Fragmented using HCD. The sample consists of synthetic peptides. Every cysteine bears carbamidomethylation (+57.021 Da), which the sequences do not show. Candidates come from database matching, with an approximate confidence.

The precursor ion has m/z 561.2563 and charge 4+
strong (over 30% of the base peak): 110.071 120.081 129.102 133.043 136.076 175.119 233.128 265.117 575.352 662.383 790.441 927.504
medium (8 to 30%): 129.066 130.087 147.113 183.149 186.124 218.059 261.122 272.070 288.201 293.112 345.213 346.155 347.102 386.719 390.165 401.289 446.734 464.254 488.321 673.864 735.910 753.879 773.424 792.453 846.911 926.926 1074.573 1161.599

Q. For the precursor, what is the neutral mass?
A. Result 2240.996 Da; calc: (m/z − 1.00728) × 4.

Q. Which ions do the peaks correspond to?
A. 110.071 [imm(H)], 120.081 [imm(F)], 133.043 [imm(C(cam))], 136.076 [imm(Y)], 175.119 [y1], 186.124 [int(GK)], 218.059 [int(CG)], 233.128 [a2], 261.122 [b2], 265.117 [int(YE-CO)], 288.201 [y2], 293.112 [int(YE)], 346.155 [int(CGK)], 347.102 [int(ECG)], 386.719 [y7-H2O²⁺], 390.165 [b3], 401.289 [y3], 464.254 [y8²⁺], 488.321 [y4], 575.352 [y5], 662.383 [y6], 673.864 [y12²⁺], 753.879 [y13²⁺], 773.424 [y7-NH3], 790.441 [y7], 846.911 [y15²⁺], 926.926 [y16²⁺], 927.504 [y8], 1074.573 [y9], 1161.599 [y10]

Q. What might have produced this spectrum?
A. PYECGECGKSFHQSSSLLR
How sure: secure, 99%
Other contenders: nothing close